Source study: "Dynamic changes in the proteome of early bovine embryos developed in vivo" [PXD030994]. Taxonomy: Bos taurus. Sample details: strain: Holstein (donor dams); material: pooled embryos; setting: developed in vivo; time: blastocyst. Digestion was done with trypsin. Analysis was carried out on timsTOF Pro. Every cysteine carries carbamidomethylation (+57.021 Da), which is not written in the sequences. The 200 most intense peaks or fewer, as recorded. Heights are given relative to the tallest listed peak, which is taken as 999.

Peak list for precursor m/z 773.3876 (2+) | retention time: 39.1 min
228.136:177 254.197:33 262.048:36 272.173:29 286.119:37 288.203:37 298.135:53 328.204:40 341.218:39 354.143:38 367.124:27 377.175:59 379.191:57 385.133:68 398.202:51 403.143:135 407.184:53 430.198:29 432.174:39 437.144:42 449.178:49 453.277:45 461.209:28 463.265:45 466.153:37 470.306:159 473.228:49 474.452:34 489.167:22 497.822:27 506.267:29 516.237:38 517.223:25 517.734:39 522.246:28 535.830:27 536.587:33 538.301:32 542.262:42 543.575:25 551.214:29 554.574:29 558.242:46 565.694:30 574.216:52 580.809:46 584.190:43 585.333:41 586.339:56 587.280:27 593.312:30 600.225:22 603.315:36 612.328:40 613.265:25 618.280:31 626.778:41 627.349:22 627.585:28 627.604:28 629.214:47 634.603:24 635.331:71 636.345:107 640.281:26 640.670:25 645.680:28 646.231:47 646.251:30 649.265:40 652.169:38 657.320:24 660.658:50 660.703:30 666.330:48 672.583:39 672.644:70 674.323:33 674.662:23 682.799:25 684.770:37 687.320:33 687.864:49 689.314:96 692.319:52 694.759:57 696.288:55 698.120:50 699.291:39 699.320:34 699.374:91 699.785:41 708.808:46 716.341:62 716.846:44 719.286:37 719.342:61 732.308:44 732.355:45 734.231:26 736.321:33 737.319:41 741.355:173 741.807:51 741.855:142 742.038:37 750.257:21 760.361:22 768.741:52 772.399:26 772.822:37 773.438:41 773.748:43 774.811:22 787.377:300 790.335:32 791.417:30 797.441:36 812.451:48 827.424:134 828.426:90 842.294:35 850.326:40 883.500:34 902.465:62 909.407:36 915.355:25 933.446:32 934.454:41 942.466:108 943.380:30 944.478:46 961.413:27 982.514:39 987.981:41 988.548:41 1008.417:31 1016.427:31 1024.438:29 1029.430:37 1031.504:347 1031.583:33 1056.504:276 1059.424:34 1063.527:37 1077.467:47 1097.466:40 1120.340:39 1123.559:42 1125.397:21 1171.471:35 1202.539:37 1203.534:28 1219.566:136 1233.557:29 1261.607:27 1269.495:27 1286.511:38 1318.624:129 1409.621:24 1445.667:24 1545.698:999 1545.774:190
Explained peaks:
228.136 b2
453.277 y4-NH3
470.306 y4
473.228 b4-NH3
585.333 y5
587.280 b5-NH3
699.374 y6
719.342 b6
827.424 y7
828.426 y7 iso1
942.466 y8
1056.504 y9
1059.424 b9-NH3
1202.539 y10-NH3
1203.534 y10-NH3 iso1
1219.566 y10
1318.624 y11
First choice: INVYNDQNDPVVR
Match probability: 99%
Modified residues: none; Molecular formula: C66H104N20O23; Theoretical neutral mass: 1544.7583 Da; Mass error: +1.5 ppm; Explained intensity: 18%; Bonds covered: 8 of 12; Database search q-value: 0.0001; Species: Bos taurus; Measured neutral mass: 1544.761 Da